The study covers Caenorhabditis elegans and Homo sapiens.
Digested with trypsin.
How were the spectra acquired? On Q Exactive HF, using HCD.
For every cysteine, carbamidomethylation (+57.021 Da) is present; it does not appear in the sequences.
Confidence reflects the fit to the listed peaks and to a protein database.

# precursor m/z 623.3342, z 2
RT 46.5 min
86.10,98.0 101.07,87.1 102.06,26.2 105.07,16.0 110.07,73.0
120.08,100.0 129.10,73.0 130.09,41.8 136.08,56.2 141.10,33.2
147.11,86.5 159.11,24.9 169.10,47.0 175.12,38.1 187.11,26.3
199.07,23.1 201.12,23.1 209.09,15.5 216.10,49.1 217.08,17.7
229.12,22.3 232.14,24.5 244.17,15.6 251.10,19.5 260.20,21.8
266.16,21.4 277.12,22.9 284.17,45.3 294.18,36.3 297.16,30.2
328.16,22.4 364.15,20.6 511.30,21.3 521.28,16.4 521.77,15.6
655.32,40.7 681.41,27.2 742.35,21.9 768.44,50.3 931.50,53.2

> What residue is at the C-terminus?
The residue is lysine (K).

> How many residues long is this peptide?
11 residues long.

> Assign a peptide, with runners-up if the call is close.
#1 VSQYSGINLHK | 99%

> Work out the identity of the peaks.
86.10: imm(L/I) | 101.07: imm(Q) | 110.07: imm(H) | 129.10: y1-H2O | 130.09: y1-NH3 | 136.08: imm(Y) | 147.11: y1 | 159.11: a2 | 169.10: b2-H2O | 187.11: b2 | 216.10: internal SQ | 251.10: internal YS | 266.16: y2-H2O | 284.17: y2 | 297.16: b3-H2O | 511.30: y4 | 521.28: y9-H2O^2 | 521.77: y9-NH3^2 | 681.41: y6 | 768.44: y7 | 931.50: y8

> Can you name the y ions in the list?
y1, y2, y4, y6, y7 and y8.

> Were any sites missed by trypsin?
Missed sites: 0.